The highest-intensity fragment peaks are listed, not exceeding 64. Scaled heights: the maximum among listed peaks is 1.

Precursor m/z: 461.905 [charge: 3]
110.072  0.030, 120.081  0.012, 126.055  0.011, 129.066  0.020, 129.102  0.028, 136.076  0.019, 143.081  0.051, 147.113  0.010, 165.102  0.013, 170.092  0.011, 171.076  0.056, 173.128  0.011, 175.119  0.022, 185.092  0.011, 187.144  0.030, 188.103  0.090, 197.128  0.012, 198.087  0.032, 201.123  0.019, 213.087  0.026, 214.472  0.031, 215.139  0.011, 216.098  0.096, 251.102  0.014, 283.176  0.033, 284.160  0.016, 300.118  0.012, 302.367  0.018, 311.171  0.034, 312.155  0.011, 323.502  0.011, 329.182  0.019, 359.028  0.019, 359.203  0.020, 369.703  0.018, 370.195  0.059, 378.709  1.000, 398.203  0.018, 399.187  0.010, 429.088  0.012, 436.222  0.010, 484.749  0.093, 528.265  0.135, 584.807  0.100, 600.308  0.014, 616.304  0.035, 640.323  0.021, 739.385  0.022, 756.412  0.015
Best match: NTLSPDPGSRPSR
ID confidence: very high, 99%
Other candidates: -
Chemical formula: C56H94N20O21
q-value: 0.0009
Protein match: Large ribosomal subunit protein uL15 (rplO, Q5ZYM4)
Location: 4-16
Species: Legionella pneumophila
Peptide ends: one end was not made by the enzyme
Marked peaks: {"173.13": "int(LS-CO)", "175.12": "y1", "185.09": "int(SP)", "187.14": "int(TL-CO)", "188.10": "a2", "197.13": "int(TL-H2O)", "198.09": "b2-H2O", "201.12": "int(LS)", "213.09": "int(PD)", "215.14": "int(TL)", "216.10": "b2", "300.12": "int(SPD)", "311.17": "b3-H2O", "312.16": "b3-NH3", "329.18": "b3", "359.20": "y3", "369.70": "y7-H2O^2", "370.20": "y7-NH3^2", "378.71": "y7^2", "398.20": "b4-H2O", "399.19": "b4-NH3", "436.22": "y8^2", "484.75": "y9^2", "528.27": "y10^2", "584.81": "y11^2", "739.39": "y7-NH3", "756.41": "y7"}

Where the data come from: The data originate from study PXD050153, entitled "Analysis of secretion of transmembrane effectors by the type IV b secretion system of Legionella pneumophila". Species of origin: Legionella pneumophila. Sucrose gradient membrane fractionation into 12 fractions, optional 8 M urea extraction, SDS-PAGE, in-gel trypsin/chymotrypsin digestion; Easy-nLC 1200 reversed phase 57 or 87 min gradient, Q Exactive HF data-dependent HCD. The proteins had been digested by trypsin. These are HCD spectra.